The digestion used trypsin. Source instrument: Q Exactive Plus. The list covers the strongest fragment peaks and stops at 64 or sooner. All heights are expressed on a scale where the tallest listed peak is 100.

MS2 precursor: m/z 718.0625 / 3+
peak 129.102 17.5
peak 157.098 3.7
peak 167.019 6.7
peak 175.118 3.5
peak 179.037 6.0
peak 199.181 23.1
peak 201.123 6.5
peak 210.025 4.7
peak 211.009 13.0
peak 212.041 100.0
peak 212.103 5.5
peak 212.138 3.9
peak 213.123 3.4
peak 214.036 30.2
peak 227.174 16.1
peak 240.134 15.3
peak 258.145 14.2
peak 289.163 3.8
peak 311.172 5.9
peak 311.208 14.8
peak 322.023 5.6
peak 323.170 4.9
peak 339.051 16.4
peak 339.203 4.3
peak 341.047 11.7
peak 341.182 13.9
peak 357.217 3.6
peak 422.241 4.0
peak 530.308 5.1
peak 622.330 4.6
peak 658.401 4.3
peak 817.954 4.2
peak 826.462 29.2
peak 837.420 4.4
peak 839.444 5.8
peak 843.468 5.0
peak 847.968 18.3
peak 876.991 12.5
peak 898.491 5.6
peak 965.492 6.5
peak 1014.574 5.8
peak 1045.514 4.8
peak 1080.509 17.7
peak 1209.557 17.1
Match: VGTVTPNVAEAVK[Carbamyl]NAKAGQVR [40%]
Precursor neutral mass: 2151.166 Da
Explained peaks:
129.102,a2
157.098,b2
175.118,y1
240.134,b3-H2O
258.145,b3
311.172,PNV internal
339.203,b4-H2O
357.217,b4
422.241,y8 2+
530.308,y5
658.401,y6
826.462,y8-NH3
839.444,y16-NH3 2+
843.468,y8
847.968,y16 2+
898.491,y17 2+
1014.574,y9